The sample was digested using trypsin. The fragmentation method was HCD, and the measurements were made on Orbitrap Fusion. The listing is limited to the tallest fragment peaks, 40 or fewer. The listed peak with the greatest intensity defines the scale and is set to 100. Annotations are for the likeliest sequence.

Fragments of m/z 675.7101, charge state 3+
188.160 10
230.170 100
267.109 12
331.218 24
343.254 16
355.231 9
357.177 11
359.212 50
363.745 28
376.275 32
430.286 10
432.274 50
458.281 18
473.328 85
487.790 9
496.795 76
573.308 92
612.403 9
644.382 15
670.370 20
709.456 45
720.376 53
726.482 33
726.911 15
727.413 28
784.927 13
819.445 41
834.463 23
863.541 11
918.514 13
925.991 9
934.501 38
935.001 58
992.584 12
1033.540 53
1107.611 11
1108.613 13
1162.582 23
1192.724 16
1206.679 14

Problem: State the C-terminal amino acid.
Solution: Lysine [K].

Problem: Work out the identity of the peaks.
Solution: 376.275 is y1 +K(tmt) | 473.328 is y2 +P | 726.482 is y4 +PR | 363.745 is y4++ | 863.541 is y5 +H | 432.274 is y5++ | 992.584 is y6 +E | 496.795 is y6++ | 1107.611 is y7 +D | 1206.679 is y8 +V | 726.911 is y10++ +FV | 359.212 is b1 +(tmt)-E | 458.281 is b2 +V | 573.308 is b3 +D | 720.376 is b4 +F | 819.445 is b5 +V | 918.514 is b6 +V | 1033.540 is b7 +D | 1162.582 is b8 +E | 612.403 is y3-NH3 | 709.456 is y4-NH3 | 355.231 is y4-NH3++ | 487.790 is y6-H2O++ | 331.218 is a1 | 430.286 is a2 | 267.109 is internal-EH | 230.170 is cleaved tag | 1108.613 is y7 isotope

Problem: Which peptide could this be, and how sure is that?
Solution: (tmt)-EVDFVVDEHPRPK(tmt) (0.99)

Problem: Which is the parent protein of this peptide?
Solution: HL08109p (Acaa, Q9VL70), residues 216 to 228.

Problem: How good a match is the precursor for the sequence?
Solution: By calculation the m/z is 675.7105, which means an error of -0.6 ppm.